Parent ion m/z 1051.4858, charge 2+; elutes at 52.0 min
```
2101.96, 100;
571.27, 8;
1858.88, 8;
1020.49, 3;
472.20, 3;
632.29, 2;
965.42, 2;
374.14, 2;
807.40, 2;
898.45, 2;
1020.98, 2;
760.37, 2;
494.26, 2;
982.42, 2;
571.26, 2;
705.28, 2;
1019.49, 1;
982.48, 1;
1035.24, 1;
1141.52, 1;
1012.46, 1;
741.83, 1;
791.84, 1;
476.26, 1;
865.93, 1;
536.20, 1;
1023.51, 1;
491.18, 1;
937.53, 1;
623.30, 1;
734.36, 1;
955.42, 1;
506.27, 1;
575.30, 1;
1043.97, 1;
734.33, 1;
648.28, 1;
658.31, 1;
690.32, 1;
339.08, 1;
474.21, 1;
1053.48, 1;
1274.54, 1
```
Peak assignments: 494.26 [y4], 623.30 [y5 +E], 760.37 [y6 +H], 1858.88 [y15], 472.20 [b4], 571.27 [b5 +V], 734.33 [b6 +Y], 476.26 [y4-H2O], 632.29 [y10-H2O++], 2101.96 [parent]
First choice: NEEVVYSC[+57.0215]VVYHESM[+15.9949]IK - good
Modifications: carbamidomethylation on C8 and oxidation on M15
Calculated mass: 2100.9496 Da
Error: +3.5 ppm
Explained intensity: 73%
Backbone bonds with an ion: 7 of 16
Precursor neutral mass: 2100.957 Da
Order not shown by the fragments: N1-E2, E3-V4, S7-Y11, S14-K17

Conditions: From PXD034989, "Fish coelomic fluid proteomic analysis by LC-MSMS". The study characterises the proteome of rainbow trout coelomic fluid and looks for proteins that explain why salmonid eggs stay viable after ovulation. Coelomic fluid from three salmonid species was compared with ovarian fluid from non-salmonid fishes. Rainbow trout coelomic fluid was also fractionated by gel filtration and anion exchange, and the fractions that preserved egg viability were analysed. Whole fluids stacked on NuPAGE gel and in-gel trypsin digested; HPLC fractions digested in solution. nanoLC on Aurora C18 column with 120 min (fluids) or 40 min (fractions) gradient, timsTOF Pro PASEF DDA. The proteins underwent trypsin digestion. Tandem mass spectra were obtained on timsTOF Pro.